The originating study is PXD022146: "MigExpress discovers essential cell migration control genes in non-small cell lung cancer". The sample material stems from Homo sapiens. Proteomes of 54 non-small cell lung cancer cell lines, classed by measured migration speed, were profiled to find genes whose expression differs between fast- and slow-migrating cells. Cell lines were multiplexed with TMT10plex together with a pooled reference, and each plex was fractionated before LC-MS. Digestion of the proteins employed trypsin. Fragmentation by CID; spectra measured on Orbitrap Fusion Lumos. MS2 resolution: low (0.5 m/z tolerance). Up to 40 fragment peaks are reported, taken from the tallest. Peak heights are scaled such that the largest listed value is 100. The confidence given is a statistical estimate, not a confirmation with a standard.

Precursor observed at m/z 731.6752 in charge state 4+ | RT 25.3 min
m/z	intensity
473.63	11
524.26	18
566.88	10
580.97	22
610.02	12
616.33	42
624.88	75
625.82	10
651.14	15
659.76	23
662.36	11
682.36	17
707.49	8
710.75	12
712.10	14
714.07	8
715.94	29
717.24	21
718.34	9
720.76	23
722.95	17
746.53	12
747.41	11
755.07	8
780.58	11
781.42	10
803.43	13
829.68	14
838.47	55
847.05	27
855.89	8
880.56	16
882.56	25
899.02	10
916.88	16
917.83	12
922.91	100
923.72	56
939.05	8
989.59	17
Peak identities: y4 at 662.36 | y7++ +TK[+229.1629]Q at 624.88 | y10++ +LED at 803.43 | y11++ +S at 847.05 | y12++ +A at 882.56 | y13++ +L at 939.05 | y14++ +T at 989.59 | b6++ at 580.97 | b7++ +A at 616.33 | b11++ at 838.47 | b14+++ +TK[+229.1629]Q at 755.07
Interpretation: [+229.1629]-EK[+229.1629]TETLASLEDTK[+229.1629]QTNAK[+229.1629]
ID confidence: high, 99%
Modified residues: a TMT 6/10/11-plex tag on the N-terminus, a TMT 6/10/11-plex tag on K2, a TMT 6/10/11-plex tag on K13 and a TMT 6/10/11-plex tag on K18
Calculated mass: 2922.6685 Da
Precursor mass error: +1.1 ppm
Backbone bonds with an ion: 7 of 17
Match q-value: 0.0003
Observed mass: 2922.672 Da